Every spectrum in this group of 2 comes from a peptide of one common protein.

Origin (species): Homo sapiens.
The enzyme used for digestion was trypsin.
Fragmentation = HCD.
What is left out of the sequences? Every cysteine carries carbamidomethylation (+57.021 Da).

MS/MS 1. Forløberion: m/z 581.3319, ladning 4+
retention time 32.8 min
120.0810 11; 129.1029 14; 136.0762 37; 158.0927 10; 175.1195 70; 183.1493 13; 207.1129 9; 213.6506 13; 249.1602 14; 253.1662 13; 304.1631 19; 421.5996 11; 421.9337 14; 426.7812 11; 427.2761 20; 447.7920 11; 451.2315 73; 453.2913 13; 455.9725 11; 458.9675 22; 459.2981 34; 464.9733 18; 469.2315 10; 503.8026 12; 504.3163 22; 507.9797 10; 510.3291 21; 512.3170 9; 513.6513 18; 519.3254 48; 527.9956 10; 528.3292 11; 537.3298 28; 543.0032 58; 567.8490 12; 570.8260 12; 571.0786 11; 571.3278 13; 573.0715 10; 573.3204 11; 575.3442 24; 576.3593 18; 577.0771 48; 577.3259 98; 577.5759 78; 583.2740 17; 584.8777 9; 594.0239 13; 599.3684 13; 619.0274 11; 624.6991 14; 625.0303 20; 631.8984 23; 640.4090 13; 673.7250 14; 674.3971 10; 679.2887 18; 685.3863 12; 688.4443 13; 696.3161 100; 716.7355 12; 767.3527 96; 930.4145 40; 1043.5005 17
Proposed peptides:
* IRRQLAREKKLYANMFER (0.99)
What each peak is:
120.0810 11 "immonium F"; 129.1029 14 "?"; 136.0762 37 "immonium Y"; 158.0927 10 "y1-NH3"; 175.1195 70 "y1"; 183.1493 13 "?"; 207.1129 9 "?"; 213.6506 13 "b3++"; 249.1602 14 "?"; 253.1662 13 "b2-NH3"; 304.1631 19 "y2"; 421.5996 11 "?"; 421.9337 14 "?"; 426.7812 11 "?"; 427.2761 20 "b10+++"; 447.7920 11 "b7++"; 451.2315 73 "y3"; 453.2913 13 "?"; 455.9725 11 "?"; 458.9675 22 "?"; 459.2981 34 "?"; 464.9733 18 "b11+++"; 469.2315 10 "?"; 503.8026 12 "b8-NH3++"; 504.3163 22 "?"; 507.9797 10 "?"; 510.3291 21 "?"; 512.3170 9 "b8++"; 513.6513 18 "?"; 519.3254 48 "b12+++"; 527.9956 10 "?"; 528.3292 11 "?"; 537.3298 28 "b4-NH3"; 543.0032 58 "b13+++"; 567.8490 12 "b9-NH3++"; 570.8260 12 "?"; 571.0786 11 "?"; 571.3278 13 "?"; 573.0715 10 "?"; 573.3204 11 "?"; 575.3442 24 "?"; 576.3593 18 "b9++"; 577.0771 48 "prec-NH3++++"; 577.3259 98 "prec-NH3++++ isotope"; 577.5759 78 "prec-NH3++++ 2nd isotope"; 583.2740 17 "?"; 584.8777 9 "?"; 594.0239 13 "?"; 599.3684 13 "?"; 619.0274 11 "?"; 624.6991 14 "b15+++"; 625.0303 20 "b15+++ isotope"; 631.8984 23 "b10-NH3++"; 640.4090 13 "b10++"; 673.7250 14 "b16+++"; 674.3971 10 "?"; 679.2887 18 "y5-NH3"; 685.3863 12 "?"; 688.4443 13 "b11-NH3++"; 696.3161 100 "y5"; 716.7355 12 "b17+++"; 767.3527 96 "y6"; 930.4145 40 "y7"; 1043.5005 17 "y8"

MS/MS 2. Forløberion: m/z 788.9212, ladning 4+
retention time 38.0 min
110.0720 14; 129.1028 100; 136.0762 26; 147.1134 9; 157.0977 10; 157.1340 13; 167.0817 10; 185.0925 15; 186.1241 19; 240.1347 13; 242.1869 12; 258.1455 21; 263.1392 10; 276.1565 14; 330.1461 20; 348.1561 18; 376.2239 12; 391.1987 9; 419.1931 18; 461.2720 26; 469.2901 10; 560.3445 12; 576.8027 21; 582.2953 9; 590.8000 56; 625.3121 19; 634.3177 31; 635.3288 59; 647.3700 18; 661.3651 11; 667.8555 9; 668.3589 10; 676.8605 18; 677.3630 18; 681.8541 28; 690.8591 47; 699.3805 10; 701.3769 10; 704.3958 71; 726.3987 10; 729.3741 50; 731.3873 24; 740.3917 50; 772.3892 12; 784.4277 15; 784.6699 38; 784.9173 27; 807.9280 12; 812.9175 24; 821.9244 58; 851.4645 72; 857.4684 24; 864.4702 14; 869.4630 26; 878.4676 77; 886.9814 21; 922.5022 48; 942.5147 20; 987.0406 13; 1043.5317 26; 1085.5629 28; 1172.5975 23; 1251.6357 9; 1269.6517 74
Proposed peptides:
* AIQRMEKGEHSIVYLKPSYAFGSVGKEK (0.99)
What each peak is:
110.0720 14 "immonium H"; 129.1028 100 "y1-H2O"; 136.0762 26 "immonium Y"; 147.1134 9 "y1"; 157.0977 10 "internal-VG"; 157.1340 13 "a2"; 167.0817 10 "internal-PS-H2O"; 185.0925 15 "internal-PS"; 186.1241 19 "internal-KG"; 240.1347 13 "?"; 242.1869 12 "internal-LK"; 258.1455 21 "y2-H2O"; 263.1392 10 "internal-VY"; 276.1565 14 "y2"; 330.1461 20 "internal-PSY-H2O"; 348.1561 18 "internal-PSY"; 376.2239 12 "internal-IVY"; 391.1987 9 "internal-FGSV"; 419.1931 18 "internal-PSYA"; 461.2720 26 "y4"; 469.2901 10 "b4"; 560.3445 12 "y5"; 576.8027 21 "?"; 582.2953 9 "?"; 590.8000 56 "b10++"; 625.3121 19 "b11-H2O++"; 634.3177 31 "b11++"; 635.3288 59 "y12++"; 647.3700 18 "y6"; 661.3651 11 "?"; 667.8555 9 "?"; 668.3589 10 "?"; 676.8605 18 "?"; 677.3630 18 "?"; 681.8541 28 "b12-H2O++"; 690.8591 47 "b12++"; 699.3805 10 "y13++"; 701.3769 10 "a6"; 704.3958 71 "y7"; 726.3987 10 "?"; 729.3741 50 "b6"; 731.3873 24 "b13-H2O++"; 740.3917 50 "b13++"; 772.3892 12 "?"; 784.4277 15 "?"; 784.6699 38 "prec-NH3++++"; 784.9173 27 "prec-NH3++++ isotope"; 807.9280 12 "?"; 812.9175 24 "b14-H2O++"; 821.9244 58 "b14++"; 851.4645 72 "y8"; 857.4684 24 "b7"; 864.4702 14 "?"; 869.4630 26 "b15-H2O++"; 878.4676 77 "b15++"; 886.9814 21 "y16++"; 922.5022 48 "y9"; 942.5147 20 "b16++"; 987.0406 13 "y18++"; 1043.5317 26 "b9"; 1085.5629 28 "y10"; 1172.5975 23 "y11"; 1251.6357 9 "y12-H2O"; 1269.6517 74 "y12"

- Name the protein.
  Peptidyl-prolyl cis-trans isomerase FKBP4 (FKBP4, Q02790).

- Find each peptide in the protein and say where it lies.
  AIQRMEKGEHSIVYLKPSYAFGSVGKEK (207-234), IRRQLAREKKLYANMFER (400-417).

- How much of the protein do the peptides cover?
  46 of the 459 residues, or 10%.